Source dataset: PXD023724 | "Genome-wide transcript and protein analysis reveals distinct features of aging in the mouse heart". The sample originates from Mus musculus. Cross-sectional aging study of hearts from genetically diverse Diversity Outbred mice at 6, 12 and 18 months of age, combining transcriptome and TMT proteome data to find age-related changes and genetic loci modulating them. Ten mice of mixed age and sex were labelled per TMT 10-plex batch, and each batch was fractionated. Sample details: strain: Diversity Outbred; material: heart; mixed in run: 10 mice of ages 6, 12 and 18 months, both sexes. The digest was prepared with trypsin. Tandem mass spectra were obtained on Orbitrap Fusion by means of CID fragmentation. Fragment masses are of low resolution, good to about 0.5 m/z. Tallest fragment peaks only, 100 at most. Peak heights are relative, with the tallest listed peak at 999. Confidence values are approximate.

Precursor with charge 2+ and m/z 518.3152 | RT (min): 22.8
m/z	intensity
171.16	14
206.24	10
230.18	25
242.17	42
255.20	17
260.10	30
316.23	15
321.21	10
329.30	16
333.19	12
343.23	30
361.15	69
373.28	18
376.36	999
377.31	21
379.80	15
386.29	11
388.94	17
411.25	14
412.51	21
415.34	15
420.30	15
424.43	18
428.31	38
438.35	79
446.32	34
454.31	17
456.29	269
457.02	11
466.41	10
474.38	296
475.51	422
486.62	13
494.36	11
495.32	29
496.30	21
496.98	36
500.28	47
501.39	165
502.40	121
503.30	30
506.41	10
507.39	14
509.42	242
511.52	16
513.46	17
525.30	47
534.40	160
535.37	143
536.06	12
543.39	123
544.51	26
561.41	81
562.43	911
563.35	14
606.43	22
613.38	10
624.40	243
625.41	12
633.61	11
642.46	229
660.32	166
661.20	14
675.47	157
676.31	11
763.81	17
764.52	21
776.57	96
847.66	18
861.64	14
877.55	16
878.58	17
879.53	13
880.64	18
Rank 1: TSATLSVK[TMT6plex]
Confidence in the match: 99%
Mods: a TMT 6/10/11-plex tag on K8
Chemical formula: C42[13C]4H83N10[15N]O15
Monoisotopic mass: 1034.6175 Da
Precursor error: -1.6 ppm
Intensity explained: 71%
Cleavages seen: 5 of 7
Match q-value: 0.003
Source protein: Obscurin (Obscn, A2AAJ9)
Residues the ladder does not order: T1-A3
Peak annotations:
y_1 376.36
y_2 475.51
y_3 562.43
y_4 675.47
y_5 776.57
b_3 260.10
b_4 361.15
b_5 474.38
b_6 561.41
b_7 660.32
b_3-H2O 242.17
b_4-H2O 343.23
b_5-H2O 456.29
b_6-H2O 543.39
b_7-H2O 642.46
a_5 446.32
precursor-H2O++ 509.42
y_1 isotope 377.31
y_3 isotope 563.35
b_7 isotope 661.20
y_4 isotope 676.31